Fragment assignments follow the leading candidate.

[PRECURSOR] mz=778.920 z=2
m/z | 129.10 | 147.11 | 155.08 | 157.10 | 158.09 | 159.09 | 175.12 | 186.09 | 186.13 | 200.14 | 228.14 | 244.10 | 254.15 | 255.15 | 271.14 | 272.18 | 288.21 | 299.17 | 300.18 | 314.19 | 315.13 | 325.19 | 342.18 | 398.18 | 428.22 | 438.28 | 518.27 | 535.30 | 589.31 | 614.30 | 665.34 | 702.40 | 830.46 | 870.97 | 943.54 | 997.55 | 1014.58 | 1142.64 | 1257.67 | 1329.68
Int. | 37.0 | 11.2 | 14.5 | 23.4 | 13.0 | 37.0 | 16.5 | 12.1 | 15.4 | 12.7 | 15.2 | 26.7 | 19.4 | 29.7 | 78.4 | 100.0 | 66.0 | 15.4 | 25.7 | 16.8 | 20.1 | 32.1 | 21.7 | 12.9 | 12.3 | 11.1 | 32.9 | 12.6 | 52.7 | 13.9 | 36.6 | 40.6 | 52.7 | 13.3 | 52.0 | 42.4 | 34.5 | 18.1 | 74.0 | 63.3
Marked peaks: 158.09 is y1-17; 159.09 is imm(W); 175.12 is y1; 244.10 is DQ internal; 272.18 is a2; 300.18 is b2; 315.13 is DQA internal; 428.22 is IDQA internal; 518.27 is y4; 589.31 is y5; 614.30 is b5; 702.40 is y6; 830.46 is y7; 943.54 is y8; 1014.58 is y9; 1142.64 is y10; 1257.67 is y11
What it could be: {"WIDQALQLATQNR": "99%"}
Modifications: none | Elemental formula: C68H109N21O21 | Calculated mass: 1555.8107 Da | Share of listed intensity explained: 50% | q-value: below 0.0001 | Order not shown by the fragments: W1-I2, T10-N12

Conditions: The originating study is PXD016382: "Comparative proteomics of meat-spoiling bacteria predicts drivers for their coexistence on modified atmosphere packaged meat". Conditions of this sample: material: bacterial cells; medium: meat simulation medium; time: exponential growth phase. Digestion protease: trypsin. The measurements used Q Exactive HF-X as the mass spectrometer and HCD for fragmentation.